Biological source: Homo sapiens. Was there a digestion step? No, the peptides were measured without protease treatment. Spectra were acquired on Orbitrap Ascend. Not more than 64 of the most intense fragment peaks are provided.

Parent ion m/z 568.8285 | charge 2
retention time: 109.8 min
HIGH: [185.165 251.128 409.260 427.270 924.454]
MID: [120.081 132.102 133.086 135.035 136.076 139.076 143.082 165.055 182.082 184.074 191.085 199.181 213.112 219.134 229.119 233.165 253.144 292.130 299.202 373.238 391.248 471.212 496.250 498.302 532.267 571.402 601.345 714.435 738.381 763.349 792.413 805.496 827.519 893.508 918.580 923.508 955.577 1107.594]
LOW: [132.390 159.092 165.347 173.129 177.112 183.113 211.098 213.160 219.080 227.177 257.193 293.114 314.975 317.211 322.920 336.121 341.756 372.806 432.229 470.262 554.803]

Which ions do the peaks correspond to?
m/z 182.082: y1 +Y
m/z 805.496: y6
m/z 918.580: y7 +L
m/z 219.080: b2 +SM
m/z 601.345: b5 +LLR
m/z 714.435: b6 +L
m/z 827.519: b7 +I
m/z 955.577: b8 +Q
m/z 292.130: y2-H2O
m/z 293.114: y2-NH3
m/z 191.085: a2
m/z 136.076: imm. Y

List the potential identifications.
* SMLLRLIQY [0.99]

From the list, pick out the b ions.
b2, b5, b6, b7 and b8.

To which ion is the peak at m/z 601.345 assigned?
The ion b5 accounts for m/z 601.345: the first 5 residues (SMLLR), charge 1+.

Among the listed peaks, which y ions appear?
y1, y6 and y7.

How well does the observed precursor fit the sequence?
Using the theoretical m/z of 568.8285, one obtains an error of +0.1 ppm.